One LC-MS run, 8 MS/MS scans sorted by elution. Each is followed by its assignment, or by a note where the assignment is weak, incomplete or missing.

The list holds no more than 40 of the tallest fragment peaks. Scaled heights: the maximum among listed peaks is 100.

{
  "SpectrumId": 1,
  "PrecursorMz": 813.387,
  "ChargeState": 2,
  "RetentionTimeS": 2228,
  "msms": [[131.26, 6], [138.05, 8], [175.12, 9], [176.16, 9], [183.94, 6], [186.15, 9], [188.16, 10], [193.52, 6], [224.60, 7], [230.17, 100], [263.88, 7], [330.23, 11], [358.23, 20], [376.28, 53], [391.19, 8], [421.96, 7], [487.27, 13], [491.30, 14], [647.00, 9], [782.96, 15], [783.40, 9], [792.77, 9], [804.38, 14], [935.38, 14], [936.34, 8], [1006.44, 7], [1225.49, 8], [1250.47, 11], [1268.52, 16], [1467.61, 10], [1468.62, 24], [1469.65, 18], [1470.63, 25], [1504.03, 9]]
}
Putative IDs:
* [+229.1629]-QEC[+57.0215]C[+57.0215]QAEDK[+229.1629]	near certain
Bond coverage: 6 of 8; Termini: one end was not made by the enzyme
Peaks accounted for: 230.17: whole tag, 376.28: y1, 358.23: b1, 1268.52: y8, 935.38: b5, 491.30: y2, 804.38: p-H2O^2, 487.27: b2, 330.23: a1, 1006.44: b6

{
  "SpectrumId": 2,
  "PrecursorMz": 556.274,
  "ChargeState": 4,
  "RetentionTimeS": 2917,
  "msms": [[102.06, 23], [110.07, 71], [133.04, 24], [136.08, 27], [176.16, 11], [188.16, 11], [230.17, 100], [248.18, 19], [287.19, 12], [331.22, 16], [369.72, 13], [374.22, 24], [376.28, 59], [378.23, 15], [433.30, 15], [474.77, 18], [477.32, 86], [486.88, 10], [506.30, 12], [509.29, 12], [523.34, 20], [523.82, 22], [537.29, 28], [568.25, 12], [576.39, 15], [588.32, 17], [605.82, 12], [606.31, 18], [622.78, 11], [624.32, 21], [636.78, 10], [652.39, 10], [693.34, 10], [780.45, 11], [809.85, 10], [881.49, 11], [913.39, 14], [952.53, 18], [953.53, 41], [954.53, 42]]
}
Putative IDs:
* [+229.1629]-GSYSC[+57.0215]EVTHEGSTVTK[+229.1629] and a sodium ion in place of a proton (+21.982 Da), position not fixed by the fragments	very likely
Peaks accounted for: 230.17: whole tag, 477.32: y2, 110.07: immonium H, 376.28: y1, 537.29: b3, 136.08: immonium Y, 374.22: b2, 133.04: immonium C(cam), 102.06: immonium E, 624.32: b4, 606.31: b4-H2O, 576.39: y3, 913.39: b6, 605.82: y9^2, 509.29: a3, 287.19: b1

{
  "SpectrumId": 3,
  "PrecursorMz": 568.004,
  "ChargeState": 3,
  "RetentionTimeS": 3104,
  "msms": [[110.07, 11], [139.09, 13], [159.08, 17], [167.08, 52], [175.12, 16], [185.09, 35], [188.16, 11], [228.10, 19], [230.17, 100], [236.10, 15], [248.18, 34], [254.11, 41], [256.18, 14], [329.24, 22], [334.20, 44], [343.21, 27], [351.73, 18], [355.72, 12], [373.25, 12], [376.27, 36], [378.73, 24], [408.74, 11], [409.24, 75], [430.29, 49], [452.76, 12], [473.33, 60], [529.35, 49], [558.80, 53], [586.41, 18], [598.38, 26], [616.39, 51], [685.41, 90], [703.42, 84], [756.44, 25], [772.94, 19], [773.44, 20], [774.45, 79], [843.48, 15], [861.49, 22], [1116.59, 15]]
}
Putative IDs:
* [+229.1629]-K[+229.1629]DDSPDLPK[+229.1629]	near certain
Bond coverage: 6 of 8; Termini: one end was not made by the enzyme
Peaks accounted for: 230.17: whole tag, 409.24: b3^2, 473.33: y2, 558.80: b6^2, 376.27: y1, 586.41: y3, 351.73: b2^2, 1116.59: b6, 452.76: b4^2

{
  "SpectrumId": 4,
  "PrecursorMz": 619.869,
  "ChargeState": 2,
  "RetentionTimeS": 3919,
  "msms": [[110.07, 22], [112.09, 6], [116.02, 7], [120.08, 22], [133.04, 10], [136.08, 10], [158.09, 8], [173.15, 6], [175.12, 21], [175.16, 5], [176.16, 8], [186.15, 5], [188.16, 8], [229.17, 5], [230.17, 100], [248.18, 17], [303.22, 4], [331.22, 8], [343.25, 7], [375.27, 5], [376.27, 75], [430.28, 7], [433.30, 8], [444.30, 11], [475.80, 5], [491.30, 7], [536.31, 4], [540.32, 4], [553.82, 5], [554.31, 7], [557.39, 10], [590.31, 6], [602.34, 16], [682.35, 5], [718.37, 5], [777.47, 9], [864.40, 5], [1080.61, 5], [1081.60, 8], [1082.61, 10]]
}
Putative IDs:
* [+229.1629]-TLIYGVTSR	likely
Peaks accounted for: 230.17: whole tag, 175.12: y1, 444.30: b2, 136.08: immonium Y, 557.39: b3, 777.47: b5, 331.22: b1, 158.09: y1-NH3, 112.09: immonium R-NH3, 682.35: y6, 303.22: a1

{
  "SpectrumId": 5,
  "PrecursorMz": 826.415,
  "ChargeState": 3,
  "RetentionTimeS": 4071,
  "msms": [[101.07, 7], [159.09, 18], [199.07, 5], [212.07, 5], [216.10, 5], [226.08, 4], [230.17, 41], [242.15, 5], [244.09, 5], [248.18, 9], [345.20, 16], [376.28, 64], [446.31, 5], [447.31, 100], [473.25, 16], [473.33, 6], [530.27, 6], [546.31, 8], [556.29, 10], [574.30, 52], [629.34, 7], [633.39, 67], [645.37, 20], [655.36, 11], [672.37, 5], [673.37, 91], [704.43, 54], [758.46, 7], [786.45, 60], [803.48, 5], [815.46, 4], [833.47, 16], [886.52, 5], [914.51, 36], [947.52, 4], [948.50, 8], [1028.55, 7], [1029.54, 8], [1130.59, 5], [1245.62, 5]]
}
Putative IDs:
* [+229.1629]-DQTVIQN[+0.9840]TDGNNNEAWAK[+229.1629]	toss-up
* [+229.1629]-DQTVIQNTDGNNN[+0.9840]EAWAK[+229.1629]	long shot
* [+229.1629]-DQTVIQNTDGN[+0.9840]NNEAWAK[+229.1629]	long shot
* [+229.1629]-DQTVIQNTDGNN[+0.9840]NEAWAK[+229.1629]	long shot
Peaks accounted for (first sequence): 447.31: y2, 673.37: b4, 633.39: y3, 376.28: y1, 786.45: b5, 704.43: y4, 574.30: b3, 230.17: whole tag, 914.51: b6, 645.37: a4, 159.09: immonium W, 345.20: b1, 833.47: y5, 473.25: b2, 655.36: b4-H2O, 556.29: b3-H2O, 546.31: a3, 1029.54: b7, 101.07: immonium Q, 758.46: a5, 1245.62: b9, 242.15: internal-IQ, 1130.59: b8, 886.52: a6, 216.10: internal-QN[+0.9840]-CO, 244.09: internal-QN[+0.9840], 947.52: y6, 815.46: y5-H2O

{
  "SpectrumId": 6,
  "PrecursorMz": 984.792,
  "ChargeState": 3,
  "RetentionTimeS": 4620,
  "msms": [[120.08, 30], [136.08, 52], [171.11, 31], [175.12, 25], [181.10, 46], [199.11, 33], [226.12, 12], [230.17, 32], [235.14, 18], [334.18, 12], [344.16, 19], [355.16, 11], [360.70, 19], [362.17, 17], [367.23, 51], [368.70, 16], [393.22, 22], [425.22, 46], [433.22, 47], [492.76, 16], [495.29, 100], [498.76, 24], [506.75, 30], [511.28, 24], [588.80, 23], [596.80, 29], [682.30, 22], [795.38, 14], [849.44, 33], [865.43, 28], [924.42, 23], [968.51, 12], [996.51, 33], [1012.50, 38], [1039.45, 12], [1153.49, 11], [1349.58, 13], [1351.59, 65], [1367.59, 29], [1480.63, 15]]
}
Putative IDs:
* [+229.1629]-HQP[+15.9949]QEFPTYVEPTNDEIC[+57.0215]EAFR	toss-up
* [+229.1629]-HQPQEFP[+15.9949]TYVEPTNDEIC[+57.0215]EAFR	long shot
Peaks accounted for (first sequence): 495.29: b2, 1351.59: y11, 136.08: immonium Y, 367.23: b1, 433.22: b5^2, 181.10: internal-PT-H2O, 1012.50: b6, 199.11: internal-PT, 230.17: whole tag, 171.11: internal-PT-CO, 120.08: immonium F, 506.75: b6^2, 596.80: b8-H2O^2, 865.43: b5, 175.12: y1, 924.42: y7, 682.30: y5, 393.22: y3, 344.16: internal-PTY-H2O, 362.17: internal-PTY, 368.70: b4^2, 1480.63: y12, 795.38: y6, 1039.45: y8, 1153.49: y9

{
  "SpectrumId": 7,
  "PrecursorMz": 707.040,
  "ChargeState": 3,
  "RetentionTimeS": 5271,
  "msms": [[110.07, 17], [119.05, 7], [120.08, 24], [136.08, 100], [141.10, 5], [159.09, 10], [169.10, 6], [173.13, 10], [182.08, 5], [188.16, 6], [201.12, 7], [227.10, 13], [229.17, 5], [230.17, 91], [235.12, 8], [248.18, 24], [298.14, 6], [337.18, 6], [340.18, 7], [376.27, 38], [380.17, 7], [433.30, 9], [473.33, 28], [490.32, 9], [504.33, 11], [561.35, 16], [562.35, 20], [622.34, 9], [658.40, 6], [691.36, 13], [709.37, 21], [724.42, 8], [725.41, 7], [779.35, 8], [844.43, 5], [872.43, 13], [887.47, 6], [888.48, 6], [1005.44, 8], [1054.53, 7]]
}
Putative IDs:
* [+229.1629]-YAASSYLS[-18.0106]LTSSDWK[+229.1629]	long shot
* [+229.1629]-YAASSYLSLTSS[-18.0106]DWK[+229.1629]	long shot
* [+229.1629]-YAASSYLSLTS[-18.0106]SDWK[+229.1629]	long shot
* [+229.1629]-YAASSYLSLTSSD[-18.0106]WK[+229.1629]	long shot
Peaks accounted for (first sequence): 136.08: immonium Y, 230.17: whole tag, 376.27: y1, 709.37: b5, 562.35: y2, 872.43: b6, 691.36: b5-H2O, 159.09: immonium W, 622.34: b4, 1054.53: b8, 844.43: a6

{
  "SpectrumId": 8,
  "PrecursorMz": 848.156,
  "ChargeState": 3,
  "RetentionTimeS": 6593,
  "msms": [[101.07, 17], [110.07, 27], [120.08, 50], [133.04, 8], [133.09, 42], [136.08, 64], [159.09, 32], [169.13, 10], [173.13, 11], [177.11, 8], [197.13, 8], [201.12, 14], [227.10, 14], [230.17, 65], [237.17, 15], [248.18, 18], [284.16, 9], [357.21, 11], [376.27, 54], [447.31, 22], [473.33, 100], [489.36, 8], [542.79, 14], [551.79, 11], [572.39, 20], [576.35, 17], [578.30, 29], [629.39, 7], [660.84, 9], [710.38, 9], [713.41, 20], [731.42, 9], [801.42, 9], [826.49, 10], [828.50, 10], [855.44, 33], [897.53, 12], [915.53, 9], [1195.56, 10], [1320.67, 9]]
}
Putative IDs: no reliable match

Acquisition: The origin of the sample is Bos taurus. Experimental condition: strain: Holstein; material: blood plasma. The enzyme used for digestion was trypsin. Run on Q Exactive Plus.